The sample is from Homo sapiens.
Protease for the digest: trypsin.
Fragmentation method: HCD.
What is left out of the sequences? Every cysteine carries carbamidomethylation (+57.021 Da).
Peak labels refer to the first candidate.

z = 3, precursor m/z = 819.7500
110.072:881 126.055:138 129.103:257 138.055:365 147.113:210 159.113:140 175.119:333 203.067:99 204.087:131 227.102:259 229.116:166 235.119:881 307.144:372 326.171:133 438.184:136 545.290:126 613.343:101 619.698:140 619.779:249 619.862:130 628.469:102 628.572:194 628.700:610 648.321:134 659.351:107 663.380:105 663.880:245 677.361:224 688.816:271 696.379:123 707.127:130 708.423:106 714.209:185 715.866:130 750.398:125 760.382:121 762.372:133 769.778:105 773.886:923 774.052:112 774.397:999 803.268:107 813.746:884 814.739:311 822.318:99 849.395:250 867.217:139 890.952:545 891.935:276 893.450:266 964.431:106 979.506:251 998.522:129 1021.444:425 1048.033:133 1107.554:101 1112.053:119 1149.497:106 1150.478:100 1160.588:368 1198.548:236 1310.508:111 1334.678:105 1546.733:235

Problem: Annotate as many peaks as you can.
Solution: 175.12 = y1, 613.34 = y5, 750.40 = y6, 979.51 = y8, 1107.55 = y9, 1334.68 = y11, 773.89 = y13²⁺, 890.95 = y15²⁺, 1112.05 = y19²⁺, 1160.59 = y20²⁺, 235.12 = b2, 677.36 = b6, 545.29 = y9-H2O²⁺, 659.35 = b6-H2O, 893.45 = b8-H2O, 813.75 = parent-H2O³⁺, 227.10 = internal PE, 229.12 = internal EV, 326.17 = internal PEV, 110.07 = immonium H

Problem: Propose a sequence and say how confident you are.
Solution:
1. HPEVTLPHPDQVQTQHSHLTR (confident, 99%)

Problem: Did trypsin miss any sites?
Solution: The peptide contains none.

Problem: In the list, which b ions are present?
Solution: b2 and b6.